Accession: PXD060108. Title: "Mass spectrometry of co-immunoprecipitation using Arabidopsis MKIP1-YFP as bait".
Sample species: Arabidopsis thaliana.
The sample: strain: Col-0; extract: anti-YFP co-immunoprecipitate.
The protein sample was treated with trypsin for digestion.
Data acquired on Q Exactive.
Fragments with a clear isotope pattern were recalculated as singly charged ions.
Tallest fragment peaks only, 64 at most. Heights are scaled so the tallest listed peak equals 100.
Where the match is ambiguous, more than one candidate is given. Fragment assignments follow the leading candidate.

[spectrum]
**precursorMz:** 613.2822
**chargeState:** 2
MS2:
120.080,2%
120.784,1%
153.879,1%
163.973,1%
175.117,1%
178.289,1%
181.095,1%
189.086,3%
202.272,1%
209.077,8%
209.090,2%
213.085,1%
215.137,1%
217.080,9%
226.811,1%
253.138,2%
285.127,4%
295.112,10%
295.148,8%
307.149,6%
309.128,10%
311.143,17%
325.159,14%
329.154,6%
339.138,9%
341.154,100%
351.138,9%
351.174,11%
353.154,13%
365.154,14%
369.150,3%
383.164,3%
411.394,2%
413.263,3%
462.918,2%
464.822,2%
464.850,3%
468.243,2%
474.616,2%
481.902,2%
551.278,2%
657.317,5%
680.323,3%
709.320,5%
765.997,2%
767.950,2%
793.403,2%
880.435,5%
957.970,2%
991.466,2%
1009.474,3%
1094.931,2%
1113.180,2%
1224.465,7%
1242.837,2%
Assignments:
551.278: y5
680.323: y6 +E
793.403: y7 +I
880.435: y8 +S
1009.474: y9 +E
217.080: b2 +SE
991.466: y9-H2O
189.086: a2
120.080: immonium F
ID: SEESIEGAFEK (prob. 0.90)
Modifications: none
Formula: C52H80N12O22
Calculated mass: 1224.5510 Da
Mass error: -0.9 ppm
Matched intensity: 9%
Bond coverage: 5 of 10
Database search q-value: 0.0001
Species: Arabidopsis thaliana
Precursor neutral mass: 1224.550 Da
Residues whose order the peaks leave open: S1-E2, G7-K11